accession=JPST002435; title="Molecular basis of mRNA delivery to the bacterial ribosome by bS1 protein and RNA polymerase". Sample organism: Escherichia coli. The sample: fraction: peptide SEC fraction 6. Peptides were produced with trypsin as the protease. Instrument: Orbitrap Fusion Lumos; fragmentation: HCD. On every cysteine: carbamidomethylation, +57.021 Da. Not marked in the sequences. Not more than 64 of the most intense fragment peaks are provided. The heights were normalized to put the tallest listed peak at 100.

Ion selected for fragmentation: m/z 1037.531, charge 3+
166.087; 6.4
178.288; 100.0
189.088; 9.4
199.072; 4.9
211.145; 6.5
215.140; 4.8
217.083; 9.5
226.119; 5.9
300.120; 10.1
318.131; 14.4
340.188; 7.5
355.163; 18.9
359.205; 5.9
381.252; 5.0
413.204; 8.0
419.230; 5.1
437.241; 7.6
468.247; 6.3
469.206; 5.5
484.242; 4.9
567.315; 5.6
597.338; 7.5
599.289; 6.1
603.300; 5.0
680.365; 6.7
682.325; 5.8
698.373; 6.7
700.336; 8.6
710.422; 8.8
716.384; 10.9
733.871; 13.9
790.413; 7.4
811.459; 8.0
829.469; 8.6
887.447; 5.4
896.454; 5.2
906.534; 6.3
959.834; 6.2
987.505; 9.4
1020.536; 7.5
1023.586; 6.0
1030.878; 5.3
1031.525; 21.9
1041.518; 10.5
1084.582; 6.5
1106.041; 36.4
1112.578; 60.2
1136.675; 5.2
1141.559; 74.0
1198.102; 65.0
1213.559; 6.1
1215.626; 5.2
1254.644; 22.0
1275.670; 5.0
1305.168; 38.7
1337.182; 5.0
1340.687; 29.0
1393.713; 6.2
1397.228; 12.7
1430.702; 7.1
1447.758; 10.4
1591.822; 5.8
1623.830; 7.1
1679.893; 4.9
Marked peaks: y5 597.338 | y6 +L 710.422 | y9 +GE(me)I 1023.586 | y10 +L 1136.675 | y14 1623.830 | y18++ 1041.518 | y19++ +E 1106.041 | y20++ +A 1141.559 | y21++ +L 1198.102 | y22++ +L 1254.644 | y23++ +T 1305.168 | y24++ +A 1340.687 | y25++ +I 1397.228 | y26++ +T 1447.758 | b2 +SE 217.083 | b3 +T 318.131 | b6 +IAT 603.300 | b7 +L 716.384 | b8 +L 829.469 | b2-H2O 199.072 | b3-H2O 300.120 | b4-H2O 413.204 | b5-H2O 484.242 | b7-H2O 698.373 | b8-H2O 811.459 | a2 189.088 | parent-H2O+++ 1031.525 | int(TI) 215.140
Peptide matches:
  SETIATLLAEDETLDENELGE(me)ILHAIEK, probability 85%
Monoisotopic mass: 3109.5554 Da
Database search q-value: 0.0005
Source protein: Polyribonucleotide nucleotidyltransferase (pnp, Q8X9M3)
Position in protein: 275-302
Measured neutral mass: 3109.571 Da